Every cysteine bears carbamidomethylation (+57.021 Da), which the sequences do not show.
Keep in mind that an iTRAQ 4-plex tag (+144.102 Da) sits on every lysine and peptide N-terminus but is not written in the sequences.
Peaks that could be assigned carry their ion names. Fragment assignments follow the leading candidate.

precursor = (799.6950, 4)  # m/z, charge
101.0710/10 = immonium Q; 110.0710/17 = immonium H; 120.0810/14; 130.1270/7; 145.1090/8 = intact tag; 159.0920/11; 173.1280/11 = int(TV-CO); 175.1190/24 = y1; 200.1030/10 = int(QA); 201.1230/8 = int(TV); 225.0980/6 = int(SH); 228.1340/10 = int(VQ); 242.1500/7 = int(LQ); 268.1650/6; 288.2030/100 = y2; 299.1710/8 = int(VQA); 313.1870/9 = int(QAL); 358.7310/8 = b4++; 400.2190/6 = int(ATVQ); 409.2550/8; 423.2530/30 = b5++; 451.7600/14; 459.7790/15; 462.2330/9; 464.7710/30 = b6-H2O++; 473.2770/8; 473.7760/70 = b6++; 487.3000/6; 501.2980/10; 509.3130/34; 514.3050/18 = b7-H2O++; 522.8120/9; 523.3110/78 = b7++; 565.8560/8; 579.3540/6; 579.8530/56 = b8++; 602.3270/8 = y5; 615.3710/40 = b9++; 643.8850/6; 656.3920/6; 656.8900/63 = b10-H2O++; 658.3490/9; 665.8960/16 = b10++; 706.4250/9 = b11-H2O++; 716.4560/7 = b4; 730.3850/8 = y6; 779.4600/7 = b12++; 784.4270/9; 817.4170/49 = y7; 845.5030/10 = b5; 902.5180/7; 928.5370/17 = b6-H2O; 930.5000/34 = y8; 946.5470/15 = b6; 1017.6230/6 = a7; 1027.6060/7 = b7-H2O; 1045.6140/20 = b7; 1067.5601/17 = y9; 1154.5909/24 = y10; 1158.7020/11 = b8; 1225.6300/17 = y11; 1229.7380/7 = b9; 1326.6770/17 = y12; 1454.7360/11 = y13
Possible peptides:
* LGKEETVLATVQALQTASHLSQQADLR: firm
Error: +0.2 ppm
Backbone bonds with an ion: 19 of 26
Protein: Dolichyl-diphosphooligosaccharide--protein glycosyltransferase subunit 2 (Rpn2, Q9DBG6)
Taxon: Mus musculus
Precursor neutral mass: 3194.751 Da
Order taken from the database: L1-E4, V11-Q12, A13-L14, Q23-D25

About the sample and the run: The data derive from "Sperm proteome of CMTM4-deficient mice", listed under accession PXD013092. Organism: Mus musculus. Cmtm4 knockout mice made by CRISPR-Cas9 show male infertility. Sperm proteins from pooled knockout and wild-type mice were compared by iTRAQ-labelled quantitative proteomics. Conditions of this sample: material: sperm; itraq mix: Cmtm4 knockout and wild type. Digested with trypsin. Spectra from Q Exactive.